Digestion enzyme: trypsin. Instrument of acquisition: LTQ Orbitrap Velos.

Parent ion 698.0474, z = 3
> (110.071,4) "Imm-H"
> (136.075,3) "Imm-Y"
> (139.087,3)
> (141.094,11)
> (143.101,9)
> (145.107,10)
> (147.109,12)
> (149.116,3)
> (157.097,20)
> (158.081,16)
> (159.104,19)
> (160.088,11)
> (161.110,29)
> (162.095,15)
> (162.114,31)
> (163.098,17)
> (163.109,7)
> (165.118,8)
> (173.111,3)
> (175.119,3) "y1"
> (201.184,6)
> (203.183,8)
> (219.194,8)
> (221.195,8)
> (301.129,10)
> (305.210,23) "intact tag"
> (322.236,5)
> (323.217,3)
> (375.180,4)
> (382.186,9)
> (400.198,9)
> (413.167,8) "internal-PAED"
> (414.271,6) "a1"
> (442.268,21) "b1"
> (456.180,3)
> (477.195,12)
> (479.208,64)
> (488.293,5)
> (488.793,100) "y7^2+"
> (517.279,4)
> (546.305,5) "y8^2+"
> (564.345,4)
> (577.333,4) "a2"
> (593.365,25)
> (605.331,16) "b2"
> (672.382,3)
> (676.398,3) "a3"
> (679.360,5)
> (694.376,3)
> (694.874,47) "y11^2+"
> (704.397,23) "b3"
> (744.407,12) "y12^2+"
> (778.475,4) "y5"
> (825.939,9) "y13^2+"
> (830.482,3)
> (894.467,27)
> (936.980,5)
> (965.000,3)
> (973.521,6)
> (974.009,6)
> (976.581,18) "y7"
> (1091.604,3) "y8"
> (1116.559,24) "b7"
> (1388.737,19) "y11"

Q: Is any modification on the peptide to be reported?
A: Yes, it bears an iTRAQ 8-plex tag on the N-terminus and an iTRAQ 8-plex tag on K13.

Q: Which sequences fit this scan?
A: (+304.21)-HYVPAEDPTGGGK(+304.21)R
Est. probability: 0.99
Other contenders: none

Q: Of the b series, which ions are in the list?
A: b1, b2, b3 and b7.

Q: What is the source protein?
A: HMG box domain-containing protein (PTTT1_LOCUS4182, A0A8J9TDQ7), residues 36 to 49.

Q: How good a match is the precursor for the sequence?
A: The m/z calculates to 698.0514, so the error is -5.7 ppm.